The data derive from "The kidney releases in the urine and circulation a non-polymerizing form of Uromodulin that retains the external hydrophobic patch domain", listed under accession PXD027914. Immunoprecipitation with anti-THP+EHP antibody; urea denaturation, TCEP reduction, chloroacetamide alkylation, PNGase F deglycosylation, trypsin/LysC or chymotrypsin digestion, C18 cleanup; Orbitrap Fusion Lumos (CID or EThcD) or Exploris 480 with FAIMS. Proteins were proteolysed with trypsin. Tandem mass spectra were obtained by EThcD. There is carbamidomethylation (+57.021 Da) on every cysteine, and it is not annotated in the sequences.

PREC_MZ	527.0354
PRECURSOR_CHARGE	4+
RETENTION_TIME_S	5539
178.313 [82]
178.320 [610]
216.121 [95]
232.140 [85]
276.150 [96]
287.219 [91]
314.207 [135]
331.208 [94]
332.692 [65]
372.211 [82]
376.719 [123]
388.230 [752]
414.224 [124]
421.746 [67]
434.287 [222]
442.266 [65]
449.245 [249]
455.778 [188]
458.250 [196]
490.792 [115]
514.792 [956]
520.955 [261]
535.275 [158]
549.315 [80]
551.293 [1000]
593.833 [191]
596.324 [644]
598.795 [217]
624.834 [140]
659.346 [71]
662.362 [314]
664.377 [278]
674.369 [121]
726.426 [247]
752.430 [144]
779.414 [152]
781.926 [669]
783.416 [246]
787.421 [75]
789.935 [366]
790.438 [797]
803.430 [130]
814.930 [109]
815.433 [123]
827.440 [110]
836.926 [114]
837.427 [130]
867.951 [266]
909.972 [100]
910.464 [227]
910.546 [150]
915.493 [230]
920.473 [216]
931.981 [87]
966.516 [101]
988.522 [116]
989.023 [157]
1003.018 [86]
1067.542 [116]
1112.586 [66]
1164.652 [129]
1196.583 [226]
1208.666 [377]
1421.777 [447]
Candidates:
1. LRFDFSHFEAIKPEQIK (prob. 50%)
2. LRFDFSHFEAIKPEQLK (prob. 50%)
Observed mass: 2104.112 Da
Annotation (first sequence): z11++ = 662.362, c14++ = 867.951, z6+ = 726.426, c6+ = 783.416, z15++ = 910.464, c9+ = 1196.583, c3+ = 434.287, c9++ = 598.795, c7+ = 920.473, z10++ = 593.833, z8++ = 455.778, c16++ isotope = 989.023, z13++ = 779.414, z8+ = 910.546, c13++ = 803.430, z14++ isotope = 837.427, c8+ = 1067.542, c16++ = 988.522, z14++ = 836.926, c2+ = 287.219, c15++ = 931.981, c4+ = 549.315, y13++ = 787.421, c16+++ = 659.346, internal EAIK = 442.266
Likely interfering peptide: HTVISLTYIYGVGR, 3+, precursor 526.96. Ions: y2+ = 232.140, y3+ = 331.208, y4+ = 388.230, y5+ = 551.293, y6+ = 664.377, b7+ = 752.430, y7+ = 827.440, b8+ = 915.493